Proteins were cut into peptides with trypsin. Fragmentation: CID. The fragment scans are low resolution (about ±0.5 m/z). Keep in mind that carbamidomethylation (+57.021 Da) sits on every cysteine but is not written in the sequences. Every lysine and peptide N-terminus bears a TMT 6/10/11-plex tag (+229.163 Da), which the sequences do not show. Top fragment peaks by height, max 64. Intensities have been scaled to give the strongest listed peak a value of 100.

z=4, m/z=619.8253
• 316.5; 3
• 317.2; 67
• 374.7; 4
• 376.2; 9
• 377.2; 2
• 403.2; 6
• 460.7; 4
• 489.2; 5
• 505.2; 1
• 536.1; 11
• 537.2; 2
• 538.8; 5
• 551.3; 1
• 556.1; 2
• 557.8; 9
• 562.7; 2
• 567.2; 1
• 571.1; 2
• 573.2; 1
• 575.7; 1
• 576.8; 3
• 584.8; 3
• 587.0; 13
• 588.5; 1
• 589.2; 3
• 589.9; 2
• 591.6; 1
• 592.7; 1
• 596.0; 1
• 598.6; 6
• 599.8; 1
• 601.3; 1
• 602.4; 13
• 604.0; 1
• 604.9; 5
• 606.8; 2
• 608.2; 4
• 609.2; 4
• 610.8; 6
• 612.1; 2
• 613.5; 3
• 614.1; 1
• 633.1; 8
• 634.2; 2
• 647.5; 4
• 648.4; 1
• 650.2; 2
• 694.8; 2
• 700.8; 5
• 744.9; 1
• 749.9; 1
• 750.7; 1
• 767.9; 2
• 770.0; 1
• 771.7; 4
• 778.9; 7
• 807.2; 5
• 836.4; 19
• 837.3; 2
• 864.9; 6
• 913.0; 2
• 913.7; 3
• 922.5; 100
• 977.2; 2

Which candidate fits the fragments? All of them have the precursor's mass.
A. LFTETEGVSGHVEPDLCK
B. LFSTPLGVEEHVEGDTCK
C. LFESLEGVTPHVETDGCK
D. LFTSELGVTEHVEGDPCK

D
How many b and y ions match? 5 for A, 4 for B, 3 for C and 17 for D.

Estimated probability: 99%
Peaks accounted for: y1+ = 376.2 | y2+ = 536.1 | y3+ = 633.1 | y3++ = 317.2 | y4++ = 374.7 | y5++ = 403.2 | y10++ = 700.8 | y12++ = 778.9 | b5+ = 807.2 | b9++ = 589.2 | b12++ = 771.7 | b13++ = 836.4 | b14++ = 864.9 | b15++ = 922.5 | y1+ 13C = 377.2 | y2+ 13C = 537.2 | y3+ 13C = 634.2